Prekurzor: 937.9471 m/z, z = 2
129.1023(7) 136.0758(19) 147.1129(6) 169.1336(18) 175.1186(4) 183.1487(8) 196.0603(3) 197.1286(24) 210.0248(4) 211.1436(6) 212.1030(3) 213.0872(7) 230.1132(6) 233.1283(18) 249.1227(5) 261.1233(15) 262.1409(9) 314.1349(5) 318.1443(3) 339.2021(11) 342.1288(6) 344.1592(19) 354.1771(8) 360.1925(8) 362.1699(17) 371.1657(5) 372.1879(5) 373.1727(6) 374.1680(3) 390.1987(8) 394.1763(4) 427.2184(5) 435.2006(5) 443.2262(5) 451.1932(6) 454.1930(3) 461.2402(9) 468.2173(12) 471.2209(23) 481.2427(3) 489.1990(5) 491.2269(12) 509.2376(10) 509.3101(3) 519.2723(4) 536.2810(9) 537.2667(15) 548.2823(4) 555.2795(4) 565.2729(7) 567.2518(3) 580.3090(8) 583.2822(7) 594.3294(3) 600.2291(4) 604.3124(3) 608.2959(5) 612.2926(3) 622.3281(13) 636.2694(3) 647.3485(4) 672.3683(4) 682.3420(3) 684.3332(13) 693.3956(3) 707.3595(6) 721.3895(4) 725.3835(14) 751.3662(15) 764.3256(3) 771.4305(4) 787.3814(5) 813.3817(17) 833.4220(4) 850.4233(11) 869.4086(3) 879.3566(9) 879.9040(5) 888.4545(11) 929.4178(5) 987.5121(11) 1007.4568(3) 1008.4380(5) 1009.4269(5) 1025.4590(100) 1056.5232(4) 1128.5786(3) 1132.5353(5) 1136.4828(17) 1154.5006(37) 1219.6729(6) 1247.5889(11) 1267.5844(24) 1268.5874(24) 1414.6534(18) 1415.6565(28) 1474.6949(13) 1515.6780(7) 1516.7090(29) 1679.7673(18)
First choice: VPYTFLEPDEFFQDK
Confidence: very high
Mods: none; Elemental formula: C90H123N17O27; Intensity explained: 59%; Bonds covered: 12 of 14; Protein match: Dicer-like protein 1 (SMACR_00946, A0A8S8ZWR3); Residues: 905-919; Measured neutral mass: 1873.880 Da
Interpreted peaks: 129.10: y1-H2O, 136.08: imm(Y), 147.11: y1, 169.13: a2, 197.13: b2, 213.09: internal PD, 233.13: internal PY-CO, 249.12: internal TF, 261.12: internal PY, 262.14: y2, 342.13: internal EPD, 344.16: internal PYT-H2O, 360.19: b3, 362.17: internal PYT, 372.19: y3-H2O, 373.17: y3-NH3, 390.20: y3, 443.23: b4-H2O, 461.24: b4, 489.20: internal PDEF, 509.24: internal PYTF, 537.27: y4, 622.33: internal PYTFL, 636.27: internal PDEFF, 684.33: y5, 693.40: a6, 721.39: b6, 751.37: internal PYTFLE, 764.33: internal PDEFFQ, 813.38: y6, 879.90: y14-NH3++, 1007.46: y8-H2O, 1008.44: y8-NH3, 1025.46: y8, 1136.48: y9-H2O, 1154.50: y9, 1267.58: y10, 1268.59: y10 isotope, 1414.65: y11, 1415.66: y11 isotope

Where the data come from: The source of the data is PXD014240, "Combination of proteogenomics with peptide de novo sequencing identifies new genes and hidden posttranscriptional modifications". Taxonomy: Sordaria macrospora. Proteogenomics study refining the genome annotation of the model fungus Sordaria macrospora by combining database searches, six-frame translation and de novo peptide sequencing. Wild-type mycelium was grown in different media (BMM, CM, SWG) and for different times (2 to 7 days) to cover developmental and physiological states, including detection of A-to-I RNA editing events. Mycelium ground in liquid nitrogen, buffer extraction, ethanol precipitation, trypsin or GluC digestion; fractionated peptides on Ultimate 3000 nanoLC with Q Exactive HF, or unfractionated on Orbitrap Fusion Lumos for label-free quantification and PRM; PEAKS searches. Experimental condition: strain: R19027 (wild type); genotype: wild type; genome: PRJNA391581; material: mycelium; time: 7 days; medium: BMM liquid medium; method: trypsin digestion, pH 8. Proteins were subjected to digestion with trypsin.